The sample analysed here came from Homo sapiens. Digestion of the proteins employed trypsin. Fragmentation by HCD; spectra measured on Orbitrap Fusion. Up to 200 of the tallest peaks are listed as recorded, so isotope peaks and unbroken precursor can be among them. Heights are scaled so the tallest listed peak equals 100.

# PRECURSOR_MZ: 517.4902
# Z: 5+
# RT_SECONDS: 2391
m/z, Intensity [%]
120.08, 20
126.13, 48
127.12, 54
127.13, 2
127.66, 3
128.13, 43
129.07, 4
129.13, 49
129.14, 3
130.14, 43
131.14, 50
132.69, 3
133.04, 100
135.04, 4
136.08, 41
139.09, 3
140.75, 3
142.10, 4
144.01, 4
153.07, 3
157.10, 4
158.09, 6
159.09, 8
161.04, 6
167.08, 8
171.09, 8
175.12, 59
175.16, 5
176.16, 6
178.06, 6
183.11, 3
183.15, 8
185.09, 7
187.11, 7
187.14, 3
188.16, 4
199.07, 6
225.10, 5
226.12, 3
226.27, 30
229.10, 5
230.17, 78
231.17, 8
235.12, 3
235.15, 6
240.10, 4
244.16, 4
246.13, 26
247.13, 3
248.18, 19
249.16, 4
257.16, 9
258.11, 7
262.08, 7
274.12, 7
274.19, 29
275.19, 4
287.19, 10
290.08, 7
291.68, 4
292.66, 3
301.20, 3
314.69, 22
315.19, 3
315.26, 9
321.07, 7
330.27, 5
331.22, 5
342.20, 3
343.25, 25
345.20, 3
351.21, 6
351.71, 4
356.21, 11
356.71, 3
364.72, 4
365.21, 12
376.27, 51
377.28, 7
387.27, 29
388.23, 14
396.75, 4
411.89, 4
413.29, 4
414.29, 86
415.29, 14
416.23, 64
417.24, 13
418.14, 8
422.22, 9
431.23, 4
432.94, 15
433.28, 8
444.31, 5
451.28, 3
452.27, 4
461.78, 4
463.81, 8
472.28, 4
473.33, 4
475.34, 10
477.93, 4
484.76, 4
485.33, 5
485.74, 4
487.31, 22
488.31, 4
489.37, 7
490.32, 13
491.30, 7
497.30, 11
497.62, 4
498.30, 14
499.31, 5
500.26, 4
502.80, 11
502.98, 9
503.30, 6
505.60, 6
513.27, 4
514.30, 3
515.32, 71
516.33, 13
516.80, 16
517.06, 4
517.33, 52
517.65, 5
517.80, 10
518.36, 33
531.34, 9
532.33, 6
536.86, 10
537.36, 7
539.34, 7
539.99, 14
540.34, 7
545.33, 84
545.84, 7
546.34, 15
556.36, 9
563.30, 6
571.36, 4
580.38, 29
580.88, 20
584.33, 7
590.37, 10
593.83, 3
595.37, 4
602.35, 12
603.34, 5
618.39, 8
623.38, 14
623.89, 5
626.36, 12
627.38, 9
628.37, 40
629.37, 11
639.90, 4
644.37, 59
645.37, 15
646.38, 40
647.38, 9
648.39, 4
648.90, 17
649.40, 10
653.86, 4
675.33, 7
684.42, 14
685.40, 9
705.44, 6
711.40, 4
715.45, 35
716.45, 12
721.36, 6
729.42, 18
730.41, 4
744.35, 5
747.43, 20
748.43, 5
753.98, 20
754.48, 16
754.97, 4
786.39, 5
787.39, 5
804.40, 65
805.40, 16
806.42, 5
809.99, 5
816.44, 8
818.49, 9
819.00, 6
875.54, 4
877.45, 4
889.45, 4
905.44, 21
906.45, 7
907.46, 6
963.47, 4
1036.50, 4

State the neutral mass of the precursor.
2582.415 Da, from (m/z − 1.00728) × 5.

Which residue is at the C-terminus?
It is lysine (K).

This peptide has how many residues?
Residues: 16.

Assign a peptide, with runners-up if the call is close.
(tmt)-GEVC(cam)C(cam)IEPLHSK(tmt)PELK(tmt), high, 99%

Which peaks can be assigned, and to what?
376.27 is y1 +K(tmt) | 715.45 is y4 +PEL | 536.86 is y5 2+ +K(tmt) | 580.38 is y6 2+ +S | 648.90 is y7 2+ +H | 432.94 is y7 3+ | 705.44 is y8 2+ +L | 753.98 is y9 2+ +P | 502.98 is y9 3+ | 818.49 is y10 2+ +E | 287.19 is b1 +(tmt)-G | 416.23 is b2 +E | 675.33 is b4 +VC(cam) | 571.36 is y6-H2O 2+ | 639.90 is y7-H2O 2+ | 809.99 is y10-NH3 2+ | 487.31 is a3 | 133.04 is imm C(cam) | 230.17 is tag ion | 126.13 is reporter | 127.12 is reporter | 127.13 is reporter | 128.13 is reporter | 129.13 is reporter | 129.14 is reporter | 130.14 is reporter | 131.14 is reporter | 231.17 is tag ion iso1 | 377.28 is y1 iso1 | 417.24 is b2 iso1 | 488.31 is a3 iso1 | 537.36 is y5 2+ iso1 | 580.88 is y6 2+ iso1 | 716.45 is y4 iso1 | 754.48 is y9 2+ iso1 | 819.00 is y10 2+ iso1

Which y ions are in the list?
y1, y4, y5, y6, y7, y8, y9 and y10.

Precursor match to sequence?
Against the calculated m/z of 517.4907, the error is -0.9 ppm.

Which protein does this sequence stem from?
Vacuolar protein sorting-associated protein 8 homolog (VPS8, Q8N3P4), residues 293 to 308.

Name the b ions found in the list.
b1, b2 and b4.